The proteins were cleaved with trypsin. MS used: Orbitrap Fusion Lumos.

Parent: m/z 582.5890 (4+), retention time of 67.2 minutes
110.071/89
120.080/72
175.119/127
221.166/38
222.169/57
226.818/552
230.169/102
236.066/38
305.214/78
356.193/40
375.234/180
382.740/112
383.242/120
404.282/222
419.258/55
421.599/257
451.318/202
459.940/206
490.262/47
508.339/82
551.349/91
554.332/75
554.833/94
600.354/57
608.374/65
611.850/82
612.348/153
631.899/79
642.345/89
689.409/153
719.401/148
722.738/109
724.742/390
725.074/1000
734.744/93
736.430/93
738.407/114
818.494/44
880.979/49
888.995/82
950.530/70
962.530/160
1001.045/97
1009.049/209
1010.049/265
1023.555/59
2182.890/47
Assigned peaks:
175.119	y1 +R
375.234	y3 +LS
490.262	y4 +D
631.899	y8++
421.599	y8+++
689.409	y9++ +D
459.940	y9+++
888.995	y13++
962.530	y14++ +F
404.282	b1 +[TMTpro]-V
551.349	b2 +F
608.374	b3 +G
736.430	b4 +Q
950.530	b6 +VD
738.407	y10-NH3++
719.401	b4-NH3
120.080	F immonium
305.214	whole tag
Best candidate: [TMTpro]-VFGQVDDAK[TMTpro]LRDLSR
Posterior probability: 99%
Modified residues: a TMTpro tag on the N-terminus and a TMTpro tag on K9
Molecular formula: C90[13C]14H173N25[15N]4O30
Matched intensity: 34%
Precursor neutral mass: 2326.327 Da